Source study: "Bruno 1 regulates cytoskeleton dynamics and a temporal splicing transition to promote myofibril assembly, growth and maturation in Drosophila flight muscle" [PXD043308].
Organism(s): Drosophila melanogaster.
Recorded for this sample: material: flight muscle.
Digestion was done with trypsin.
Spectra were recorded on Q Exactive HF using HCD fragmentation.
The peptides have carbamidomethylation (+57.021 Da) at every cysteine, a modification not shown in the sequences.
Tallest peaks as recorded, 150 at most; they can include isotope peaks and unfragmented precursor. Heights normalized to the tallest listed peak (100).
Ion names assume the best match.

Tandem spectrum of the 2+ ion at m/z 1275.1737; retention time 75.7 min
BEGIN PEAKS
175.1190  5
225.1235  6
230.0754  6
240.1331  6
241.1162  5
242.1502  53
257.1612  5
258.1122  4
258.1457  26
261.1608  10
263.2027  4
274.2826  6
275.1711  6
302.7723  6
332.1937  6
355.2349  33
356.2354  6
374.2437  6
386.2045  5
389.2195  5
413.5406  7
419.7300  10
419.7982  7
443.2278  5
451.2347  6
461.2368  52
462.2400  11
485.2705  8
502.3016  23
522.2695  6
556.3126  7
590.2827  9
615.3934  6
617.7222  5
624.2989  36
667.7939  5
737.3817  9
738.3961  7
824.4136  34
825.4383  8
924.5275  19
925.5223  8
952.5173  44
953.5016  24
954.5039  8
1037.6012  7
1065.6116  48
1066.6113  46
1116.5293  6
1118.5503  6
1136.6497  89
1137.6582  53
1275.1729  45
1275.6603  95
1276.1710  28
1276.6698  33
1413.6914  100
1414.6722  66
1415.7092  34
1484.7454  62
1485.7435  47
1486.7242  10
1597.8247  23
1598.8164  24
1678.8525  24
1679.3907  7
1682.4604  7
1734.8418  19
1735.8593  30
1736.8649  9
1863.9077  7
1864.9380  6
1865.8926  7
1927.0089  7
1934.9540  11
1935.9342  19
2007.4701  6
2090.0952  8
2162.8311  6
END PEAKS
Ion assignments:
275.17	y(2)
461.24	y(4)
624.30	y(5)
737.38	y(6)
824.41	y(7)
1116.53	y(9)
1413.69	y(12)
1484.75	y(13)
1597.82	y(14)
1863.91	y(16)
1934.95	y(17)
242.15	b(2)
355.23	b(3)
502.30	b(4)
615.39	b(5)
952.52	b(8)
1065.61	b(9)
1136.65	b(10)
257.16	y(2)-H2O
258.15	y(2)-NH3
386.20	y(3)-H2O
443.23	y(4)-H2O
225.12	b(2)-NH3
485.27	b(4)-NH3
924.53	a(8)
1275.17	prec²⁺
261.16	internal IF
374.24	internal IFL
389.22	internal QIF
590.28	internal PSLYE
356.24	b(3)+i
462.24	y(4)+i
1066.61	b(9)+i
1137.66	b(10)+i
1485.74	y(13)+i
1598.82	y(14)+i
Assignment: LQIFLAEHLAPSLYESLYGEQK (high)
Mods: none; Elemental formula: C119H181N27O35; Calculated monoisotopic mass: 2548.3213 Da; Order not shown by the fragments: L1-Q2, E7-H8, P11-L13, Y14-E15, G19-E20, Q21-K22